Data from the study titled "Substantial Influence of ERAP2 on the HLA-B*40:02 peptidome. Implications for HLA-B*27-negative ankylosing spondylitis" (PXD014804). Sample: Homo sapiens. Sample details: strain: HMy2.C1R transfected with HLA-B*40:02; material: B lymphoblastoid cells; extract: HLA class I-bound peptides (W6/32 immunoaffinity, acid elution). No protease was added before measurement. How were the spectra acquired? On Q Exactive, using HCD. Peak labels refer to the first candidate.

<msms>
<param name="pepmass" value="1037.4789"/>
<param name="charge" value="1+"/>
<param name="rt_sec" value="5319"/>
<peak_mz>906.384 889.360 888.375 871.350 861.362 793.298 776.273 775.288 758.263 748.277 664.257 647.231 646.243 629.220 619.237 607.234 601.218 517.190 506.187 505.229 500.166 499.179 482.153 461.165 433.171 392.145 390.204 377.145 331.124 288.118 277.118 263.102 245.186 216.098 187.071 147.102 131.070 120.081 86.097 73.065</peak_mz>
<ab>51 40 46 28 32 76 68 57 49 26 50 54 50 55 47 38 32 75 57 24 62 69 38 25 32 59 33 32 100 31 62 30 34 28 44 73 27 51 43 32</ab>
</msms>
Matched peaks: [(86.097, "immonium L/I"), (120.081, "immonium F"), (187.071, "b2"), (216.098, "int. TN"), (245.186, "y2"), (263.102, "int. DF"), (277.118, "int. FE"), (288.118, "b3"), (331.124, "int. TND"), (377.145, "int. NDF"), (390.204, "int. FEL"), (392.145, "int. DFE"), (499.179, "b5-H2O"), (500.166, "b5-NH3"), (505.229, "int. DFEL"), (506.187, "int. NDFE"), (517.190, "b5"), (646.243, "b6-H2O"), (647.231, "b6-NH3"), (664.257, "b6"), (775.288, "b7-H2O"), (776.273, "b7-NH3"), (793.298, "b7"), (888.375, "b8-H2O"), (889.360, "b8-NH3"), (906.384, "b8")]
Top hit: GETNDFELL
Chance of being right: 0.99
Molecular formula: C45H68N10O18
Calculated mass: 1036.4713 Da
Bond coverage: 6 of 8
Measured neutral mass: 1036.472 Da
Residues the ladder does not order: G1-E2, N4-D5